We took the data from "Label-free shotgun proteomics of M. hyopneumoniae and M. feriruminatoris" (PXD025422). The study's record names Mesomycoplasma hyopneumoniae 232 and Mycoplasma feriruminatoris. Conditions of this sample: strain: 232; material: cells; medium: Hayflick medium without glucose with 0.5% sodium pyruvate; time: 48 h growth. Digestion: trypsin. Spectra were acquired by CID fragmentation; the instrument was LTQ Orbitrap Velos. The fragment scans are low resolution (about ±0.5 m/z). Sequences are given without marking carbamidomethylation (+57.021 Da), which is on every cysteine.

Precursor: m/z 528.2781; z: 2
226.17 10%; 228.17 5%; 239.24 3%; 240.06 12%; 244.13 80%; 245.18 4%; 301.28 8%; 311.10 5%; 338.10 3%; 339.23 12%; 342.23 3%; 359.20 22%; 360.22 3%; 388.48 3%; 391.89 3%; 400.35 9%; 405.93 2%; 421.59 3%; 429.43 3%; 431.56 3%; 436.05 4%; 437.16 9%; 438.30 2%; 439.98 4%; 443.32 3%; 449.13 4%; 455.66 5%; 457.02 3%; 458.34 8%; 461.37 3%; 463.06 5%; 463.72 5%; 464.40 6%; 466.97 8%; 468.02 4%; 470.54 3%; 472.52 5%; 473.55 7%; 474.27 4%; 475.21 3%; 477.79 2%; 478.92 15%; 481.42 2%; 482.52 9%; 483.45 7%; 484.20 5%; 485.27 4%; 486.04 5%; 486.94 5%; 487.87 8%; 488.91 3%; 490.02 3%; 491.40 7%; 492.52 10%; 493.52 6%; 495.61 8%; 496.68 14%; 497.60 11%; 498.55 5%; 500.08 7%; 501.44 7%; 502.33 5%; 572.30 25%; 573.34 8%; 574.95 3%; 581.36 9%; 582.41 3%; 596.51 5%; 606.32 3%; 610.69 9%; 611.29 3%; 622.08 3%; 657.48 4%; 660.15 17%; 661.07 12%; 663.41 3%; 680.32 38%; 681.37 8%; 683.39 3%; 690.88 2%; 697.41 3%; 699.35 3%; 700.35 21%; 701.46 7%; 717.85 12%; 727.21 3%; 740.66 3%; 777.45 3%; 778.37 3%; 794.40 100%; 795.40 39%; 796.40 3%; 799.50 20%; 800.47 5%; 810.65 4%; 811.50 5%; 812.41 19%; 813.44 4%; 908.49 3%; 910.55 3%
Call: QQVQNVDPK
Reliability: 0.99
Alternatives: none
Modified residues: none | Theoretical neutral mass: 1054.5407 Da | Matched intensity: 54% | Bonds covered: 6 of 8 | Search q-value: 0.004 | From protein: Small ribosomal subunit protein uS2 (rpsB, Q601Z3) | Position in protein: 7-15 | Measured neutral mass: 1054.542 Da | Peptide ends: one end was not made by the enzyme | Residues the ladder does not order: P8-K9
Annotation:
244.13 → y2
359.20 → y3
458.34 → y4
572.30 → y5
700.35 → y6
799.50 → y7
400.35 → y7^2
697.41 → b6
812.41 → b7
226.17 → y2-H2O
683.39 → y6-NH3
240.06 → b2-NH3
339.23 → b3-NH3
581.36 → b5-NH3
680.32 → b6-NH3
794.40 → b7-H2O
360.22 → y3+i
573.34 → y5+i
582.41 → b5-NH3+i
681.37 → b6-NH3+i
701.46 → y6+i
795.40 → b7-H2O+i
800.47 → y7+i
813.44 → b7+i